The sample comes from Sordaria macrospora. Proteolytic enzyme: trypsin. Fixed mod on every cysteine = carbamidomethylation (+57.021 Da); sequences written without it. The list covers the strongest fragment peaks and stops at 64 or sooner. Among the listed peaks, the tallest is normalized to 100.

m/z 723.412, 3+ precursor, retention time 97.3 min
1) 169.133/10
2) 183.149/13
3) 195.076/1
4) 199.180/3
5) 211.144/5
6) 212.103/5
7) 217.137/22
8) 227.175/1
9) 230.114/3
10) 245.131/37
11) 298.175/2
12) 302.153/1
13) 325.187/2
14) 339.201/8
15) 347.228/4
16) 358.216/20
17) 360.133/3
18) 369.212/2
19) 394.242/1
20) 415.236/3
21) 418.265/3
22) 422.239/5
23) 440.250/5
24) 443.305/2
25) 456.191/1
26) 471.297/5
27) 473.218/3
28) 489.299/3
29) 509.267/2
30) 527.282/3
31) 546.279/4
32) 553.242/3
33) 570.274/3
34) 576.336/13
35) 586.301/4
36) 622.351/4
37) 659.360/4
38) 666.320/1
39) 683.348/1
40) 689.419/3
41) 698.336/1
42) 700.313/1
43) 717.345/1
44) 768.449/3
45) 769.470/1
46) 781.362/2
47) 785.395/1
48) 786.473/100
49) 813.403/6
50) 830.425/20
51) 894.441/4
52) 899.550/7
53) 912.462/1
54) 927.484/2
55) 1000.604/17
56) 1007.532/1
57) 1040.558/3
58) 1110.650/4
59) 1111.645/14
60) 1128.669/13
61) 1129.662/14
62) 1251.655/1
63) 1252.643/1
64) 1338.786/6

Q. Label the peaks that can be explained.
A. 347.228 is y(3), 418.265 is y(4), 489.299 is y(5), 576.336 is y(6), 689.419 is y(7), 786.473 is y(8), 899.550 is y(9), 1000.604 is y(10), 1128.669 is y(11), 1338.786 is y(13), 245.131 is b(2), 358.216 is b(3), 471.297 is b(4), 659.360 is b(6), 830.425 is b(8), 927.484 is b(9), 1040.558 is b(10), 768.449 is y(8)-H2O, 1110.650 is y(11)-H2O, 1111.645 is y(11)-NH3, 813.403 is b(8)-NH3, 1251.655 is b(12)-H2O, 1252.643 is b(12)-NH3, 217.137 is a(2), 443.305 is a(4), 183.149 is int(PI-CO), 199.180 is int(II-CO), 211.144 is int(PI), 212.103 is int(NP), 227.175 is int(II), 230.114 is int(QT), 298.175 is int(PIS), 302.153 is int(IGM), 325.187 is int(NPI), 339.201 is int(PIQ), 360.133 is int(GMGN), 369.212 is int(PISA), 415.236 is int(MIIG), 440.250 is int(PIQT), 527.282 is int(PISAAS)

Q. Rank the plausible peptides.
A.
#1 IMIIGMGNPIQTLPISAASLK: very strong